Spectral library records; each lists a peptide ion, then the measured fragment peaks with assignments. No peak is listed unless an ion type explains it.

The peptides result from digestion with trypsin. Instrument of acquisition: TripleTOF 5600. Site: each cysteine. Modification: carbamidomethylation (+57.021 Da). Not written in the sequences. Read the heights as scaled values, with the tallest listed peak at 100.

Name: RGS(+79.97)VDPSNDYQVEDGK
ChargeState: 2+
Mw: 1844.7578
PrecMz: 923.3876
x: [204.132,214.128,319.159,448.204,497.247,595.221,675.329,838.397,874.393,914.868,1008.393,1171.449,1201.527,1251.532,1465.657,1527.601,1642.614]
i: [16,4,12,13,33,31,6,9,100,5,6,4,5,40,2,3,6]
ann: ["y2+","b2+","y3+","y4+","b5-H3PO4+","b5+","y6+","y7+","prec-H3PO4++","prec-NH3++","b9+","b10+","b11-H3PO4+","y11+","y13+","b13+","b14+"]
Match probability: 99%

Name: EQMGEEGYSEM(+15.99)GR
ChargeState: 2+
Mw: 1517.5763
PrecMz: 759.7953
x: [104.053,187.073,240.100,241.081,258.110,315.180,316.113,371.142,389.147,428.163,508.221,557.207,558.188,575.208,595.252,686.236,743.270,751.274,815.339,906.333,926.356,944.370,1009.418,1073.441,1112.441,1113.414,1130.445,1261.486]
i: [13,16,60,25,58,14,18,53,9,41,18,23,8,10,85,12,11,7,100,9,6,71,5,8,3,3,42,49]
ann: ["immonium M","int GE","b2-H2O+","b2-NH3+","b2+","y3-CH4SO+","int GEE","b3-H2O+","b3+","b4-H2O+","y4+","b5-H2O+","b5-NH3+","b5+","y5+","b6-H2O+","b7-H2O+","prec-NH3++","y7+","b8-H2O+","y8-H2O+","y8+","y9-CH4SO+","y9+","y10-H2O+","y10-NH3+","y10+","y11+"]
Match probability: 99%

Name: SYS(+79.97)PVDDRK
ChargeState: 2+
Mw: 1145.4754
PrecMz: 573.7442
x: [129.103,136.076,223.105,251.099,303.214,320.123,418.239,515.254,516.239,533.267,632.328,711.368,729.385,798.409,878.382,896.396,1146.483]
i: [9,15,54,27,32,42,51,15,16,52,29,14,100,55,6,9,87]
ann: ["y1-H2O+","immonium Y","a2+","b2+","y2+","b3-H3PO4+","y3+","y4-H2O+","b5-H3PO4+","y4+","y5+","y6-H2O+","y6+","y7-H3PO4+","y7-H2O+","y7+","prec+"]
Match probability: 99%

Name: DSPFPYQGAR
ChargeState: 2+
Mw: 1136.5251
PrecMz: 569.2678
x: [175.072,233.129,261.126,282.103,300.122,303.181,414.211,431.231,446.208,447.195,594.297,674.314,691.351,838.427,935.473]
i: [3,3,6,6,5,3,4,4,3,3,6,5,100,11,16]
ann: ["a2+","int PY-CO","int PY","b3-H2O+","b3+","y3+","y4-NH3+","y4+","int PYQG","b4+","y5+","y6-NH3+","y6+","y7+","y8+"]
Match probability: 99%

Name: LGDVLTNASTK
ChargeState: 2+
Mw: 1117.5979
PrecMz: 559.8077
x: [129.101,130.087,143.119,147.115,171.112,248.163,286.141,328.190,329.182,335.192,357.214,385.204,406.230,470.297,498.293,503.246,520.276,551.301,599.339,603.314,604.296,621.319,696.362,716.389,734.404,815.457,833.473,948.499,987.513,1005.522,1118.606]
i: [5,4,4,4,14,14,93,3,6,20,33,21,15,7,12,3,25,2,2,5,3,96,1,7,100,2,21,27,4,42,44]
ann: ["y1-H2O+","y1-NH3+","a2+","y1+","b2+","y2+","b3+","int DVL","int LTN","y3+","a4+","b4+","y4+","a5+","b5+","y5-NH3+","y5+","prec-NH3++","b6+","y6-H2O+","y6-NH3+","y6+","b7-NH3+","y7-H2O+","y7+","y8-H2O+","y8+","y9+","y10-H2O+","y10+","prec+"]
Match probability: 99%

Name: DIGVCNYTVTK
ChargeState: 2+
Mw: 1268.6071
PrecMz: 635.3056
x: [130.088,147.111,201.118,229.113,248.156,286.135,347.224,357.208,385.204,438.141,448.271,539.187,611.333,725.386,867.409,868.402,885.409,984.487,1023.471,1024.480,1041.506]
i: [5,5,100,45,27,54,12,14,13,12,14,7,16,14,2,3,54,6,4,5,35]
ann: ["y1-NH3+","y1+","a2+","b2+","y2+","b3+","y3+","a4+","b4+","int CNY","y4+","int CNYT","y5+","y6+","y7-H2O+","y7-NH3+","y7+","y8+","y9-H2O+","y9-NH3+","y9+"]
Match probability: 90%